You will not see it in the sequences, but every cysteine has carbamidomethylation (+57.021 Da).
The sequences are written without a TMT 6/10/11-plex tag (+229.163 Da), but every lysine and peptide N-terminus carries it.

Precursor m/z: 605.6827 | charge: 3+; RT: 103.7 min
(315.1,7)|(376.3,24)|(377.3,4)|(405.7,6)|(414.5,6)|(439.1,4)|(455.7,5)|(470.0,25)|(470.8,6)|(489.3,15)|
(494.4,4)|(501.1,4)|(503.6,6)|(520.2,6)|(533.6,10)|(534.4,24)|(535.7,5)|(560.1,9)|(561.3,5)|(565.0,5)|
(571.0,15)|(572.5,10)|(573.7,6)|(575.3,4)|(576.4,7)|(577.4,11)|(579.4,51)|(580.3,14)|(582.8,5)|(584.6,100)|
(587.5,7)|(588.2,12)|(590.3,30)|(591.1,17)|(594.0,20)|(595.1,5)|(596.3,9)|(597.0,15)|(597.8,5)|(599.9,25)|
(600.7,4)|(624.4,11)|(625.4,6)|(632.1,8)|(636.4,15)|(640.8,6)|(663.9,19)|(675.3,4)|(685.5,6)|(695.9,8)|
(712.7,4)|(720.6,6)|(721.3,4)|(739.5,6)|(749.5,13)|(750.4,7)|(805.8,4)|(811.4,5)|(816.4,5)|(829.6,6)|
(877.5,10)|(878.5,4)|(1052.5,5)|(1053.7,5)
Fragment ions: 376.3 -> y1+, 489.3 -> y2+, 636.4 -> y3+, 749.5 -> y4+, 877.5 -> y5+, 624.4 -> b4+, 405.7 -> b5++, 470.0 -> b6++, 533.6 -> b7++, 590.3 -> b8++, 663.9 -> b9++, 720.6 -> b10++, 596.3 -> y7++ or a4+, 599.9 -> precursor-H2O+++, 377.3 -> y1+ isotope, 750.4 -> y4+ isotope, 878.5 -> y5+ isotope
Leading candidate: VASHWQQLM(+15.99)LK - 0.99
Modifications: oxidation on M9; Elemental formula: C77[13C]8H137N19[15N]2O20S; Neutral mass: 1814.026 Da; Order not fixed by the main ion series: V1-H4

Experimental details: The sample was taken from Homo sapiens. The digestion used trypsin. These are CID spectra acquired on Orbitrap Fusion. Expect fragment mass errors of up to 0.5 m/z.